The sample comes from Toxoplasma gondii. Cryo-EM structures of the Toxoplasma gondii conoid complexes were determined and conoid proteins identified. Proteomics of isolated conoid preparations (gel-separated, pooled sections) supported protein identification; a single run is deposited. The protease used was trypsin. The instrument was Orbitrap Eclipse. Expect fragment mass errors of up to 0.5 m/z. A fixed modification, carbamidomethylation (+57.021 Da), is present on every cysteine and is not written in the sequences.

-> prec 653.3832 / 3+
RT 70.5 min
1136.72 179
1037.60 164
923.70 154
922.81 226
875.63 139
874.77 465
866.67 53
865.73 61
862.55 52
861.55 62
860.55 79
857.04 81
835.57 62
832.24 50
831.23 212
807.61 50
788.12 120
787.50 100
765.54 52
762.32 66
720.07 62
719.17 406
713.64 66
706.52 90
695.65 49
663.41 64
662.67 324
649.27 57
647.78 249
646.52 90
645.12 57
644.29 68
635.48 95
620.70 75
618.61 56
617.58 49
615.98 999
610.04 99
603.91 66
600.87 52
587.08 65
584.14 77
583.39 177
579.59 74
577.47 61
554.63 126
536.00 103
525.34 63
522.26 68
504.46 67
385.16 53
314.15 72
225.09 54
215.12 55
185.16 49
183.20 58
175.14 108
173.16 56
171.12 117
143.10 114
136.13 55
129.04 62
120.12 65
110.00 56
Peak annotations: 175.14: y1 +R; 173.16: y3++ +LG; 765.54: y7; 662.67: y12++; 719.17: y13++ +I; 787.50: y14++ +H; 831.23: y15++ +S; 554.63: y15+++; 874.77: y16++ +S; 615.98: y17+++ +P; 385.16: b4; 522.26: b5 +H; 635.48: b6 +I; 1037.60: b10; 807.61: b15++; 215.12: y2-NH3; 183.20: a2; 583.39: y10++ or y16+++; 647.78: precursor-H2O+++; 110.00: immonium H; 120.12: immonium F
Assignment: LPSSHISAFPRPLPLLGR (prob. 99%)
Modifications: none
Formula: C91H148N26O22
Theoretical neutral mass: 1957.1262 Da
Share of listed intensity explained: 54%
Backbone bonds with an ion: 10 of 17
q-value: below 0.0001
Taxon: Toxoplasma gondii